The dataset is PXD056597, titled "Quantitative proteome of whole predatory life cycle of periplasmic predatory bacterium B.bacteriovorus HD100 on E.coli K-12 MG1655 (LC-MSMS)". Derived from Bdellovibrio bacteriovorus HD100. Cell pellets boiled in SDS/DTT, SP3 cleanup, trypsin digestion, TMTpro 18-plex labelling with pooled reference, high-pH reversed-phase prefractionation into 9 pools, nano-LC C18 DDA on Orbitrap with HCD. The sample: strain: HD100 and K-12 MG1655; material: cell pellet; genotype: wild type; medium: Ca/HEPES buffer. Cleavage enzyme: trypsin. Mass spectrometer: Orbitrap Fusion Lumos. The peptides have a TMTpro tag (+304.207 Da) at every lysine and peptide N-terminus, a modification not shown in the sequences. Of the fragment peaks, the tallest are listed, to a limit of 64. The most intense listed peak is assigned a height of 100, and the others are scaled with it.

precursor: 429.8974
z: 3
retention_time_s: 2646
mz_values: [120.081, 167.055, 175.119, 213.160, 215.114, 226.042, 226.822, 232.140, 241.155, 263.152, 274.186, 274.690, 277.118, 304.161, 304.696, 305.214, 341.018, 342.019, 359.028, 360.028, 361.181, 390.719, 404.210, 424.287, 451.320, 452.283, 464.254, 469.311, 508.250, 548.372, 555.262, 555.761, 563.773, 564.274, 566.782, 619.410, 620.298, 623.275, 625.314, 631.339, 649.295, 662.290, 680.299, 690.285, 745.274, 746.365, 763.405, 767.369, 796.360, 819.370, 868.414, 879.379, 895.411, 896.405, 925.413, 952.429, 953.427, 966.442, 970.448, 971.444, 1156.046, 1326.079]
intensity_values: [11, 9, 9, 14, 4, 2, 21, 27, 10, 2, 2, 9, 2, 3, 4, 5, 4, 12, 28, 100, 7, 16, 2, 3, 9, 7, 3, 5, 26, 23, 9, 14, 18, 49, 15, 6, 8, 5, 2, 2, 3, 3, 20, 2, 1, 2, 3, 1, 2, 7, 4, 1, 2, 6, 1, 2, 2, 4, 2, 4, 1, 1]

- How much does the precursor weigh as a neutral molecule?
  In daltons, 1286.670, from (m/z − 1.00728) × 3.

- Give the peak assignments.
  * 232.140 = y2
* 508.250 = y4
* 680.299 = y6
* 390.719 = b4++
* 120.081 = F immonium
* 175.119 = y1
* 452.283 = b1
* 361.181 = y3
* 819.370 = y7-NH3
* 623.275 = y5
* 305.214 = whole tag
* 215.114 = y2-NH3
* 304.696 = b2++
* 763.405 = b4-NH3
* 662.290 = y6-H2O
* 464.254 = b5++
* 424.287 = a1

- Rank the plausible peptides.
  FRGDFEGR [0.99]

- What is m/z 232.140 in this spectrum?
  m/z 232.140 = y2; the last 2 residues (GR), charge 1+.